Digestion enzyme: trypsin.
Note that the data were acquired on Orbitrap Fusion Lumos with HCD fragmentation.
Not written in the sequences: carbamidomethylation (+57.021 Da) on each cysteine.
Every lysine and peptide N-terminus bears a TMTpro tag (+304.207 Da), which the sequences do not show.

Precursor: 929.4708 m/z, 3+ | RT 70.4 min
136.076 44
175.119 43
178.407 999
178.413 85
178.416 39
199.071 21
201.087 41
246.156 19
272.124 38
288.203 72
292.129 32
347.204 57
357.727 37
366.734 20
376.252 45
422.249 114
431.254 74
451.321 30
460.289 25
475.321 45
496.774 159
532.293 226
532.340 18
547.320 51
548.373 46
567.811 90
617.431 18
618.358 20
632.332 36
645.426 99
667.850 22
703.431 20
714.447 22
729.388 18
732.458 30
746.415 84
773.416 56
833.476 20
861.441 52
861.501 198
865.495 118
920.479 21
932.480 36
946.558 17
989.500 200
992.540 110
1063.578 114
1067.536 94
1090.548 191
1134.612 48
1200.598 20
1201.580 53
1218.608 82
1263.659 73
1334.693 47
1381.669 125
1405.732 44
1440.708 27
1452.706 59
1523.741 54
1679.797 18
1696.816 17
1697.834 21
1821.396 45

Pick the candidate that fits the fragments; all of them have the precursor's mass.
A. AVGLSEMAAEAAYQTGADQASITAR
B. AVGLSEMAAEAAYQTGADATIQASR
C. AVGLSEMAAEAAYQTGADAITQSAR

Selected: A, AVGLSEMAAEAAYQTGADQASITAR. Matches (b and y ions) = 27 for A, 22 for B and 23 for C.

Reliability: 99%
Assignments: 989.500 y10 | 861.501 b6 | 1090.548 y11 | 1381.669 y13 | 1063.578 b8 | 992.540 b7 | 645.426 b4 | 746.415 y7 | 1218.608 y12 | 1263.659 b10 | 1452.706 y14 | 347.204 y3 | 1523.741 y15 | 1201.580 y12-NH3 | 861.441 y8 | 547.320 y5 | 1134.612 b9 | 1334.693 b11 | 475.321 b2 | 376.252 b1 | 1405.732 b12 | 136.076 imm Y | 175.119 y1 | 201.087 int(AE) | 272.124 int(AAE) | 932.480 y9 | 292.129 int(YQ) | 732.458 b5 | 460.289 y4 | 714.447 b5-H2O | 618.358 y6 | 1200.598 y12-H2O | 246.156 y2 | 617.431 a4 | 729.388 y7-NH3 | 532.340 b3